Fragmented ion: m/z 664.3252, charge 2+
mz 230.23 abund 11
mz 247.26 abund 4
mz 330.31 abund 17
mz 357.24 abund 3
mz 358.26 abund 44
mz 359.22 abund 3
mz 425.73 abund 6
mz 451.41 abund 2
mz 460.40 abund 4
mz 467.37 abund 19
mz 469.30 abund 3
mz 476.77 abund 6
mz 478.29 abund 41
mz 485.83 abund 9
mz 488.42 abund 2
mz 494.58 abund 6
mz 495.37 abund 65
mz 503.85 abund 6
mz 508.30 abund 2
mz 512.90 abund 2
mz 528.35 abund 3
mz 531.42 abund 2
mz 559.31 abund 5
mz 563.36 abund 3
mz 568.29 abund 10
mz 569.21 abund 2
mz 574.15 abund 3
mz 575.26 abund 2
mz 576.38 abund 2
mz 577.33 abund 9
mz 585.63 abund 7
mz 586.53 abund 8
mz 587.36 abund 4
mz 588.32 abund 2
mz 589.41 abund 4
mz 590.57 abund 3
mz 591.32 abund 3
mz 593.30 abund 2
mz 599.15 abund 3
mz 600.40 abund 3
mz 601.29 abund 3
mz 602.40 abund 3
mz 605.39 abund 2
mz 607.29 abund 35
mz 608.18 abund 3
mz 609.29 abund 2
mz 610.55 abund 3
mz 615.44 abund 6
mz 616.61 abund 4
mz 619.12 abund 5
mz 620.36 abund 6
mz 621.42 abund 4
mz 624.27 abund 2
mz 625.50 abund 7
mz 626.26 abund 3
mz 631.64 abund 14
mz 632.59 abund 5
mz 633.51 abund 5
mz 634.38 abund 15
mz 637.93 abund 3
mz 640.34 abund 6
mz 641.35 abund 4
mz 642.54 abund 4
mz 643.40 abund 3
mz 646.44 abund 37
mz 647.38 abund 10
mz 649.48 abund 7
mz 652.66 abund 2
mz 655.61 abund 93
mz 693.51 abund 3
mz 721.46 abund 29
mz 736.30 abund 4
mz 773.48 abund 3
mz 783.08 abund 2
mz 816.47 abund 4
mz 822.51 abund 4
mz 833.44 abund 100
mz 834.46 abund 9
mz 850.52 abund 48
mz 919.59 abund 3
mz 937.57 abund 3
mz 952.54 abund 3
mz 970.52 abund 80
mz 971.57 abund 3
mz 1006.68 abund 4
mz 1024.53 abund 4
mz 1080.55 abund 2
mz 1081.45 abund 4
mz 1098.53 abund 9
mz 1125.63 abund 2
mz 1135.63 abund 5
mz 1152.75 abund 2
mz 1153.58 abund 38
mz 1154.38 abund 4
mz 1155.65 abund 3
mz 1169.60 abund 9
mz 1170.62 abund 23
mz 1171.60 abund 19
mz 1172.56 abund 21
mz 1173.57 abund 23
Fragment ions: 478.29 y4+; 607.29 y5+ +E; 736.30 y6+ +E; 833.44 y7+ +P; 970.52 y8+ +H; 485.83 y8++; 358.26 b1+ +[+229.1629]-Q; 495.37 b2+ +H; 721.46 b4+ +PE; 850.52 b5+ +E; 937.57 b6+ +S; 1024.53 b7+ +S; 1153.58 b8+ +E; 577.33 b8++; 589.41 y5-H2O+; 952.54 y8-H2O+; 919.59 b6-H2O+; 1135.63 b8-H2O+; 330.31 a1+; 467.37 a2+; 822.51 a5+; 1125.63 a8+; 655.61 precursor-H2O++; 359.22 b1+ 13C; 608.18 y5+ 13C; 834.46 y7+ 13C; 971.57 y8+ 13C
Matches:
1) [+229.1629]-QHPEESSER | confident
Modifications: a TMT 6/10/11-plex tag on the N-terminus; Molecular formula: C51[13C]4H87N16[15N]O21; Theoretical neutral mass: 1326.6367 Da; Precursor mass error: -0.6 ppm; Explained intensity: 61%; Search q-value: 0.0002; Protein: Tight junction protein 1 (TJP1, Q07157); Position in protein: 1118-1126; Stretches of unproven order: none

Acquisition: Sampled organism(s): Homo sapiens. Digestion: trypsin. Setup: Orbitrap Fusion Lumos, CID. Fragments were measured at unit resolution, so match them within 0.5 m/z.